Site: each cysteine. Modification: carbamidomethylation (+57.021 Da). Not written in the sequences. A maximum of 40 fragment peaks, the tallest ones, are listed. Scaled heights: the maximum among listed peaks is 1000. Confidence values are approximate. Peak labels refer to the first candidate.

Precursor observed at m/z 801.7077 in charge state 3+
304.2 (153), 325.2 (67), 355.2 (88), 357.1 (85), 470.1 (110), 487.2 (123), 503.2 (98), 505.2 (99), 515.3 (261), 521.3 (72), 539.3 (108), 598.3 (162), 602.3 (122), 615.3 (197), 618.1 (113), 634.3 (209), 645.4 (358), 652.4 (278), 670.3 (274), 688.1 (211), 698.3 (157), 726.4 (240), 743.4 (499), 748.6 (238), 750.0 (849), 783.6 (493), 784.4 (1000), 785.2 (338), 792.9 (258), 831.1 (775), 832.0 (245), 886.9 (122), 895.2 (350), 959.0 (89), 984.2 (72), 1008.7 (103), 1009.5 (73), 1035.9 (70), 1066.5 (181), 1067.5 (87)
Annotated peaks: {"b5": 487.2, "y4": 503.2, "y8 2+": 505.2, "b6-NH3": 598.3, "b6": 615.3, "y5": 618.1, "y11-H2O 2+": 645.4, "b13 2+": 698.3, "b7-NH3": 726.4, "b7": 743.4, "y14 2+": 831.1, "y15 2+": 895.2, "y16 2+": 959.0, "y17 2+": 1008.7, "y9": 1066.5, "y9 13C": 1067.5}
Possible peptides:
#1 VSSNVQQPQQQLGDM(+15.99)EN(+0.98)NLEK - 60%
#2 VSSNVQQPQQQLGDM(+15.99)ENN(+0.98)LEK - 20%
The doubt is over which residue is modified.
Protein: Regulator of Ty1 transposition protein 102 (RTT102, P53330) | Location: 35-55 | Organism: Saccharomyces cerevisiae | Observed mass: 2402.101 Da

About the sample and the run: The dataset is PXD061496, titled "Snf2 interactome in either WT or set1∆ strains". The sample was prepared from Saccharomyces cerevisiae. Conditions of this sample: material: Snf2-GFP affinity purification; extract: GFP nanobody pull-down, in-gel trypsin digest. The enzyme used for digestion was trypsin. Mass spectrometer: Orbitrap Fusion. Fragments were measured at unit resolution, so match them within 0.5 m/z.